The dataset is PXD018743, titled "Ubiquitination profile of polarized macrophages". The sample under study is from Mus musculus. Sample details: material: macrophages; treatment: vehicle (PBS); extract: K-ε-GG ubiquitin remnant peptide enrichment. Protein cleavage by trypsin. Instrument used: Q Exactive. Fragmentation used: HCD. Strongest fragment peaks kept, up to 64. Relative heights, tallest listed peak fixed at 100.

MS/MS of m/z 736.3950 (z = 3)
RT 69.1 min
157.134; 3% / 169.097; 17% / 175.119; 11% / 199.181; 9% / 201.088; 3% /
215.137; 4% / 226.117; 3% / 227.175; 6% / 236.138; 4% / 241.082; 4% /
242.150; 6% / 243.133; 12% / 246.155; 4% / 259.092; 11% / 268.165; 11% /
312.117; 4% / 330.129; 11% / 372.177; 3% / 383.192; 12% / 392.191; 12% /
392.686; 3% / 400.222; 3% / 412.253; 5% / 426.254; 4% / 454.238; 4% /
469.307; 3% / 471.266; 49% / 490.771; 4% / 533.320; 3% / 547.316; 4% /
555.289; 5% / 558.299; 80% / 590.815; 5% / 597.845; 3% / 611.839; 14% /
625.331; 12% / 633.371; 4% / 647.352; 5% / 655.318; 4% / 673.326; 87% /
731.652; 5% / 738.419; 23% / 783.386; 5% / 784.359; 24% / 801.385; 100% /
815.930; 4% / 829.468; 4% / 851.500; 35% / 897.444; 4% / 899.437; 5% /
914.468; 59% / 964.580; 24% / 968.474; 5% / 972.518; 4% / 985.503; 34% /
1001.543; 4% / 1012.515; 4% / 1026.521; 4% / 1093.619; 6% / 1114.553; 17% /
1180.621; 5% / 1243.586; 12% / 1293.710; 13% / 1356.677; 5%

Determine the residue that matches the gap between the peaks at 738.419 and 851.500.
That is a gap of 113.081, so it matches leucine or isoleucine (L/I) (residue mass 113.084).

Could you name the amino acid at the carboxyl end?
That is arginine (R).

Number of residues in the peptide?
Residues: 19.

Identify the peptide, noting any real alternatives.
PAVDK[GG]LLLEEALQDSPQAR [very strong]

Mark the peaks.
169.097 is b2; 175.119 is y1; 199.181 is int LL-CO; 201.088 is int EA; 215.137 is int LE-CO; 226.117 is int PQ; 227.175 is int LL; 236.138 is y4++; 241.082 is int EE-H2O; 242.150 is int LQ; 243.133 is int LE; 246.155 is y2; 259.092 is int EE; 268.165 is b3; 312.117 is int EEA-H2O; 330.129 is int EEA; 372.177 is int LEE; 383.192 is b4; 392.191 is y7-H2O++; 392.686 is y7-NH3++; 426.254 is b7++; 454.238 is y4-NH3; 471.266 is y4; 547.316 is b9++; 558.299 is y5; 611.839 is b10++; 625.331 is b5; 647.352 is b11++; 655.318 is y6-H2O; 673.326 is y6; 738.419 is b6; 784.359 is y7-NH3; 801.385 is y7; 851.500 is b7; 897.444 is y8-NH3; 914.468 is y8; 964.580 is b8; 968.474 is y9-NH3; 972.518 is b17-H2O++; 985.503 is y9; 1093.619 is b9; 1114.553 is y10; 1243.586 is y11; 1293.710 is b11; 1356.677 is y12

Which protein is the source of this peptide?
DCC-interacting protein 13-beta (Appl2, Q8K3G9), residues 2 to 20.

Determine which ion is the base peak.
Peak at m/z 801.385, assigned y7: the last 7 residues (QDSPQAR), charge 1+.

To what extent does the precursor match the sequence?
The theoretical value, m/z 736.3937, yields a relative error of +1.7 ppm.

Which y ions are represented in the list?
y1, y2, y4, y5, y6, y7, y8, y9, y10, y11 and y12.